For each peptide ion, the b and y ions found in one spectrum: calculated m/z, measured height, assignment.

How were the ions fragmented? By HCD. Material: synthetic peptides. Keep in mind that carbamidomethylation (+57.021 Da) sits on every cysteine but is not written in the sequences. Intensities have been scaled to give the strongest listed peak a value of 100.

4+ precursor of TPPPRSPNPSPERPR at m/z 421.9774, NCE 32
175.119 / 1 <y1>,
199.108 / 5 <b2>,
214.640 / 2 <y3 2+>,
272.172 / 2 <y2>,
327.688 / 3 <y5 2+>,
419.730 / 6 <y7 2+>,
431.565 / 1 <y11 3+>,
463.916 / 24 <y12 3+>,
496.267 / 100 <y13 3+>,
525.278 / 2 <y9 2+>,
528.618 / 4 <y14 3+>,
568.794 / 2 <y10 2+>,
654.368 / 9 <y5>,
695.371 / 4 <y12 2+>,
743.897 / 1 <y13 2+>

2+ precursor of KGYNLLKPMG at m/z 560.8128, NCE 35
186.124 / 5 <b2>,
207.080 / 18 <y2>,
304.133 / 100 <y3>,
349.187 / 7 <b3>,
432.228 / 16 <y4>,
457.777 / 10 <b8 2+>,
463.230 / 4 <b4>,
523.297 / 4 <b9 2+>,
545.312 / 4 <y5>,
576.314 / 13 <b5>,
658.396 / 2 <y6>,
689.398 / 21 <b6>,
772.439 / 2 <y7>,
817.493 / 15 <b7>,
992.523 / 3 <y9>

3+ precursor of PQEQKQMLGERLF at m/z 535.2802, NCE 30
166.086 / 100 <y1>,
226.119 / 31 <b2>,
279.170 / 2 <y2>,
306.161 / 2 <b5 2+>,
355.161 / 12 <b3>,
370.190 / 14 <b6 2+>,
433.234 / 2 <y7 2+>,
435.271 / 6 <y3>,
435.711 / 12 <b7 2+>,
483.220 / 10 <b4>,
492.253 / 6 <b8 2+>,
497.263 / 8 <y8 2+>,
561.310 / 7 <y9 2+>,
564.314 / 6 <y4>,
611.315 / 17 <b5>,
621.336 / 84 <y5>,
625.340 / 8 <y10 2+>,
689.861 / 16 <y11 2+>,
734.420 / 49 <y6>,
739.373 / 5 <b6>,
753.890 / 16 <y12 2+>,
865.460 / 32 <y7>,
870.414 / 7 <b7>,
993.519 / 10 <y8>

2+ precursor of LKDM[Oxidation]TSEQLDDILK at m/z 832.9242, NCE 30
147.113 / 73 <y1>,
242.186 / 80 <b2>,
260.197 / 100 <y2>,
357.213 / 42 <b3>,
373.281 / 38 <y3>,
475.218 / 6 <b8 2+>,
488.308 / 54 <y4>,
504.249 / 11 <b4>,
603.335 / 33 <y5>,
605.296 / 16 <b5>,
646.787 / 30 <b11 2+>,
692.328 / 7 <b6>,
703.329 / 7 <b12 2+>,
716.419 / 24 <y6>,
776.382 / 58 <y13 2+>,
821.371 / 21 <b7>,
844.477 / 26 <y7>,
949.430 / 17 <b8>,
973.520 / 21 <y8>,
1060.552 / 54 <y9>,
1062.514 / 10 <b9>,
1161.600 / 46 <y10>,
1177.541 / 13 <b10>,
1292.568 / 39 <b11>,
1308.635 / 17 <y11>,
1405.651 / 22 <b12>,
1423.662 / 57 <y12>,
1518.736 / 10 <b13>

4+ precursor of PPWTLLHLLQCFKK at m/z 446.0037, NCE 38
147.113 / 64 <y1>,
195.113 / 14 <b2>,
211.642 / 5 <y3 2+>,
275.208 / 66 <y2>,
291.657 / 4 <y4 2+>,
358.536 / 10 <y8 3+>,
381.192 / 33 <b3>,
412.228 / 13 <y6 2+>,
422.276 / 45 <y3>,
423.237 / 100 <b7 2+>,
468.770 / 12 <y7 2+>,
479.779 / 32 <b8 2+>,
482.240 / 66 <b4>,
536.321 / 12 <b9 2+>,
537.300 / 45 <y8 2+>,
582.307 / 86 <y4>,
593.842 / 20 <y9 2+>,
595.324 / 59 <b5>,
600.350 / 4 <b10 2+>,
650.384 / 8 <y10 2+>,
700.908 / 15 <y11 2+>,
708.408 / 89 <b6>,
710.365 / 51 <y5>,
793.947 / 9 <y12 2+>,
823.449 / 97 <y6>,
845.467 / 29 <b7>,
936.534 / 69 <y7>,
958.551 / 6 <b8>,
1073.592 / 33 <y8>,
1186.677 / 17 <y9>,
1299.761 / 6 <y10>

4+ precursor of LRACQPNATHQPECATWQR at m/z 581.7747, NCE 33
175.119 / 26 <y1>,
251.134 / 3 <b4 2+>,
270.192 / 10 <b2>,
295.656 / 3 <y4 2+>,
303.178 / 20 <y2>,
315.163 / 11 <b5 2+>,
341.230 / 7 <b3>,
411.190 / 11 <y6 2+>,
438.200 / 13 <y10 3+>,
456.229 / 3 <b8 2+>,
489.257 / 57 <y3>,
501.260 / 39 <b4>,
524.237 / 9 <y8 2+>,
565.927 / 8 <y14 3+>,
575.283 / 12 <b10 2+>,
590.305 / 80 <y4>,
629.319 / 100 <b5>,
639.312 / 28 <b11 2+>,
661.342 / 41 <y5>,
742.839 / 10 <y12 2+>,
752.360 / 26 <b13 2+>,
799.860 / 13 <y13 2+>,
821.372 / 41 <y6>,
832.375 / 8 <b14 2+>,
848.386 / 32 <y14 2+>,
950.415 / 4 <y7>,
1047.468 / 83 <y8>,
1175.526 / 12 <y9>,
1277.617 / 5 <b11>,
1312.585 / 5 <y10>

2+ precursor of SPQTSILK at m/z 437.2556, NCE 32
147.113 / 37 <y1>,
185.092 / 21 <b2>,
260.197 / 26 <y2>,
313.151 / 2 <b3>,
373.281 / 2 <y3>,
393.740 / 100 <y7 2+>,
414.198 / 8 <b4>,
460.313 / 11 <y4>,
501.230 / 4 <b5>,
561.361 / 43 <y5>,
689.419 / 44 <y6>,
786.472 / 8 <y7>

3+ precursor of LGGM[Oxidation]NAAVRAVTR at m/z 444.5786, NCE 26
171.113 / 6 <b2>,
228.134 / 2 <b3>,
386.743 / 4 <y7 2+>,
422.262 / 3 <y8 2+>,
479.283 / 10 <y9 2+>,
552.801 / 4 <y10 2+>,
581.311 / 29 <y11 2+>,
609.822 / 100 <y12 2+>

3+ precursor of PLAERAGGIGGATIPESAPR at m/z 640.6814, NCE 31
175.119 / 3 <y1>,
211.144 / 7 <b2>,
272.172 / 2 <y2>,
282.181 / 2 <b3>,
328.672 / 29 <y6 2+>,
343.209 / 1 <y3>,
376.706 / 1 <b8 2+>,
385.214 / 1 <y7 2+>,
430.241 / 14 <y4>,
433.248 / 2 <b9 2+>,
461.759 / 3 <b10 2+>,
490.270 / 6 <b11 2+>,
525.788 / 11 <b12 2+>,
559.283 / 8 <y5>,
576.312 / 9 <b13 2+>,
656.336 / 100 <y6>,
752.405 / 4 <b8>,
769.420 / 7 <y7>,
819.932 / 1 <y17 2+>,
855.450 / 15 <y18 2+>,
865.489 / 5 <b9>,
870.468 / 6 <y8>,
911.992 / 7 <y19 2+>,
922.510 / 2 <b10>,
941.505 / 2 <y9>,
979.532 / 4 <b11>,
998.527 / 1 <y10>,
1050.569 / 6 <b12>,
1055.548 / 3 <y11>,
1151.617 / 9 <b13>,
1264.701 / 4 <b14>

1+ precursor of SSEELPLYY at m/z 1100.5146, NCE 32
175.071 / 10 <b2>,
182.081 / 4 <y1>,
304.114 / 19 <b3>,
345.145 / 100 <y2>,
433.157 / 46 <b4>,
458.229 / 6 <y3>,
546.241 / 8 <b5>,
555.281 / 47 <y4>,
643.293 / 12 <b6>,
668.365 / 3 <y5>,
756.377 / 3 <b7>,
919.441 / 1 <b8>

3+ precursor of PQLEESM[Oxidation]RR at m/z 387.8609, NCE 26
175.119 / 8 <y1>,
226.119 / 29 <b2>,
283.147 / 12 <y4 2+>,
339.203 / 4 <b3>,
347.669 / 10 <y5 2+>,
412.190 / 13 <y6 2+>,
468.245 / 3 <b4>,
468.732 / 92 <y7 2+>,
532.761 / 100 <y8 2+>,
597.288 / 2 <b5>